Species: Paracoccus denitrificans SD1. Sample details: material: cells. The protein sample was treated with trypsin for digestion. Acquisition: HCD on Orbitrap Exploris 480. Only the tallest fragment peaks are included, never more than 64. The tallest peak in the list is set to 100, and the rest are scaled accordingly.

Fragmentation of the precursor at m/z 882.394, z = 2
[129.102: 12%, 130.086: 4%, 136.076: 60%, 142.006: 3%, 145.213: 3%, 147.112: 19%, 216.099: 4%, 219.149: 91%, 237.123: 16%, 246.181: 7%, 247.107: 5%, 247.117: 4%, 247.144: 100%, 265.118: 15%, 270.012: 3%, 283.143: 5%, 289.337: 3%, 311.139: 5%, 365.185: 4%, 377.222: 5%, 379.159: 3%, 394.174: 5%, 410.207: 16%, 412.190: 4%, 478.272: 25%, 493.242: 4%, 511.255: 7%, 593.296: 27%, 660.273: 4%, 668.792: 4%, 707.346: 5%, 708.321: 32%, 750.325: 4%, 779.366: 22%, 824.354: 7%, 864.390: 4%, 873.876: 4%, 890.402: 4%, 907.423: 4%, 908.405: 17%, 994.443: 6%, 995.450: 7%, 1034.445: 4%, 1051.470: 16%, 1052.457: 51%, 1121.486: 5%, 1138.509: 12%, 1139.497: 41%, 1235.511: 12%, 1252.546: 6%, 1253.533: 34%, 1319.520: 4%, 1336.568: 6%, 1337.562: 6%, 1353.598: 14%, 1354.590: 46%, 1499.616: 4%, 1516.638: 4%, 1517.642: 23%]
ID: VFYTNSGSEAN[+0.9840]DTMVK (confident, 99%)
Mods: deamidation on N11 | Intensity explained: 86% | Cleavages seen: 13 of 15 | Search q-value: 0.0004 | Source protein: Aminotransferase (Pden_3984, A1B956) | Position in protein: 111-126 | Taxon: Paracoccus denitrificans
Peak labels: 129.102 (y1-H2O), 130.086 (y1-NH3), 136.076 (imm Y), 147.112 (y1), 216.099 (internal-TN), 219.149 (a2), 237.123 (internal-YT-CO), 246.181 (y2), 247.107 (internal-YT-H2O), 247.144 (b2), 265.118 (internal-YT), 283.143 (internal-FY-CO), 311.139 (internal-FY), 377.222 (y3), 379.159 (internal-YTN), 394.174 (internal-FYT-H2O), 410.207 (b3), 412.190 (internal-FYT), 478.272 (y4), 493.242 (b4-H2O), 511.255 (b4), 593.296 (y5), 668.792 (y13-H2O(2+)), 708.321 (y6), 750.325 (y14-H2O(2+)), 779.366 (y7), 873.876 (precursor-NH3(2+)), 908.405 (y8), 1034.445 (y10-H2O), 1052.457 (y10), 1121.486 (y11-H2O), 1139.497 (y11), 1235.511 (y12-H2O), 1253.533 (y12), 1336.568 (y13-H2O), 1337.562 (y13-NH3), 1354.590 (y13), 1517.642 (y14)